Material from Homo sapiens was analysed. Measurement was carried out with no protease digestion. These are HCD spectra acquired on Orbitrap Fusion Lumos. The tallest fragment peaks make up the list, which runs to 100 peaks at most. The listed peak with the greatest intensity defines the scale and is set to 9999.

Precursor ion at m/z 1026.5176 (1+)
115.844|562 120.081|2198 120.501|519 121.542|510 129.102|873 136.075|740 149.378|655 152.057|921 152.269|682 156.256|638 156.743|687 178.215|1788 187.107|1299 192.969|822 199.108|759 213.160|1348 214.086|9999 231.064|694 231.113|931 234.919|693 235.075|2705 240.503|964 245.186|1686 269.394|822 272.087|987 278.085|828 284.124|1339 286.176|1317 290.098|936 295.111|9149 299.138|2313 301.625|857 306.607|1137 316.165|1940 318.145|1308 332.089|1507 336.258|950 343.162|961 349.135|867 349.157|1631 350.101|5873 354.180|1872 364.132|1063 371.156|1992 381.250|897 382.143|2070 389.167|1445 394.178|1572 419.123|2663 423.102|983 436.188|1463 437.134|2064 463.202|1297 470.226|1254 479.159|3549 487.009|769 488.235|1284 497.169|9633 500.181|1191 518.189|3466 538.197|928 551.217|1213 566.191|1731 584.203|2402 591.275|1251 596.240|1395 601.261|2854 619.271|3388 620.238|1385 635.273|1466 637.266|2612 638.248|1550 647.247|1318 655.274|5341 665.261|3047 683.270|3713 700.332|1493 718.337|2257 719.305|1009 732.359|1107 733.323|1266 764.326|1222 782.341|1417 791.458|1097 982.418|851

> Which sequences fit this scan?
FM[+15.9949]SDSVVLL (confidence 0.99)

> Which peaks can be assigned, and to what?
120.081 [immonium F]; 231.113 [b2-CH4SO]; 245.186 [y2]; 272.087 [internal SDS-H2O]; 286.176 [internal SVV]; 290.098 [internal SDS]; 295.111 [b2]; 318.145 [b3-CH4SO]; 332.089 [internal M[+15.9949]SD-H2O]; 350.101 [internal M[+15.9949]SD]; 382.143 [b3]; 389.167 [internal SDSV]; 437.134 [internal M[+15.9949]SDS]; 479.159 [b4-H2O]; 497.169 [b4]; 566.191 [b5-H2O]; 584.203 [b5]; 619.271 [b6-CH4SO]; 655.274 [a6]; 665.261 [b6-H2O]; 683.270 [b6]; 718.337 [b7-CH4SO]; 764.326 [b7-H2O]; 782.341 [b7]

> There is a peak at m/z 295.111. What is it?
The ion b2 gives the peak at m/z 295.111; it corresponds to the first 2 residues (FM), charge 1+.